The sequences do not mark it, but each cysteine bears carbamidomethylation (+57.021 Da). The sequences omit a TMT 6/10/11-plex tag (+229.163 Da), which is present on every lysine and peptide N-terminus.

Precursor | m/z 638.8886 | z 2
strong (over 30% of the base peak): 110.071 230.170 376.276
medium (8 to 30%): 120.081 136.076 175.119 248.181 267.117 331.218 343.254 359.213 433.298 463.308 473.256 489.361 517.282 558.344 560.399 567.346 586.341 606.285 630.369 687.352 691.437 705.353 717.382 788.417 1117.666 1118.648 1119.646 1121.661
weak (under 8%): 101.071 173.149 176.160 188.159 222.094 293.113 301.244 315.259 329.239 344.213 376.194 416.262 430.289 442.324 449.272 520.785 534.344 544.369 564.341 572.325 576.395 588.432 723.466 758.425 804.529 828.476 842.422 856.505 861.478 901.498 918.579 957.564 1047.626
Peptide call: ENLMALK
P(correct): 0.99
Modifications: only the fixed ones | Monoisotopic mass: 1275.7626 Da | Precursor error: +0.0 ppm | Matched intensity: 39% | Observed mass: 1275.763 Da | Residues whose order the peaks leave open: none
Fragment matches: 230.170 whole tag, 376.276 y1, 788.417 b5, 691.437 y4, 359.213 b1, 489.361 y2, 473.256 b2, 717.382 b4, 560.399 y3, 586.341 b3, 331.218 a1, 558.344 a3, 901.498 b6, 804.529 y5

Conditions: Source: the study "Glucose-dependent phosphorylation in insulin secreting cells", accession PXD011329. Source species: Rattus norvegicus. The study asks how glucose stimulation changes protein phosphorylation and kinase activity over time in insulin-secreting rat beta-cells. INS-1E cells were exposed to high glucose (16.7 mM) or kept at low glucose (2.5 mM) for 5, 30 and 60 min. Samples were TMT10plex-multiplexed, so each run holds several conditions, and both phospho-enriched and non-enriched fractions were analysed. Experimental condition: strain: INS-1E; material: cell lysate; medium: Krebs-Ringer bicarbonate HEPES buffer; multiplexed conditions: high glucose 16.7 mM and low glucose 2.5 mM at 5, 30 and 60 min. Proteins were subjected to digestion with trypsin. Instrument used: LTQ Orbitrap Elite.